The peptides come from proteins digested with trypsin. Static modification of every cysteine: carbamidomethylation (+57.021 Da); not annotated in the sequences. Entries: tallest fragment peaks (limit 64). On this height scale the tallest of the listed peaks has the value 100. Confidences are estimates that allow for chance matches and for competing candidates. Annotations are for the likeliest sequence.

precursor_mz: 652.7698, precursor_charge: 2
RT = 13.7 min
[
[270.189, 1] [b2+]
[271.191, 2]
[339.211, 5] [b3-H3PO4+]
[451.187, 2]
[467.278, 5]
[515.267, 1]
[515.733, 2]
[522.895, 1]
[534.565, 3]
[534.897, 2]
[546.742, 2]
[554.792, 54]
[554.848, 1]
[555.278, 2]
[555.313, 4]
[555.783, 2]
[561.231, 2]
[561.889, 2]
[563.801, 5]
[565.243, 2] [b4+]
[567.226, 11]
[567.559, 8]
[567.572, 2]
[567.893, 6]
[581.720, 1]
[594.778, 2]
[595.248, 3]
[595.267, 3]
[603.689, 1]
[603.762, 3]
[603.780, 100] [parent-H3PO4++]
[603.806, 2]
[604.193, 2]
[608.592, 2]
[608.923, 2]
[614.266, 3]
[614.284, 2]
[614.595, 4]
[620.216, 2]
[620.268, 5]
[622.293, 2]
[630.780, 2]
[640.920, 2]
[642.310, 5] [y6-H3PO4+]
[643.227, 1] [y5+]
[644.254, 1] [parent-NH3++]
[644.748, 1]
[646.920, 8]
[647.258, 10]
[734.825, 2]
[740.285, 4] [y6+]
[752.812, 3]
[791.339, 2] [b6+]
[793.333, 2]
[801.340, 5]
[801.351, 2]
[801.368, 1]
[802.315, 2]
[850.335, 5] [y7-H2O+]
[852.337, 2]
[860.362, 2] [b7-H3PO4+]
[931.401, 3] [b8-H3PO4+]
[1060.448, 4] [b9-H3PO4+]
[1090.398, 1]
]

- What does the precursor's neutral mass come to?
  1303.525 Da, i.e. (m/z − 1.00728) × 2.

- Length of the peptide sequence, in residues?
  The peptide is 10 residues long.

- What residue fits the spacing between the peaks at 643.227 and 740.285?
  The gap is 97.058, which matches proline (P), residue mass 97.053.

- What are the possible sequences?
  RLS(ph)QPES(ph)AEK - 99%

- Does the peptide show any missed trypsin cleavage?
  The enzyme failed to cut after R1, giving a count of 1.

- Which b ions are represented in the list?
  b2, b4 and b6.

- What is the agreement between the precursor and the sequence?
  That is an error of +3.1 ppm, since the calculated m/z is 652.7678.

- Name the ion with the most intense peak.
  The identity of the m/z 603.780 peak is parent-H3PO4++: the whole peptide after loss of phosphoric acid.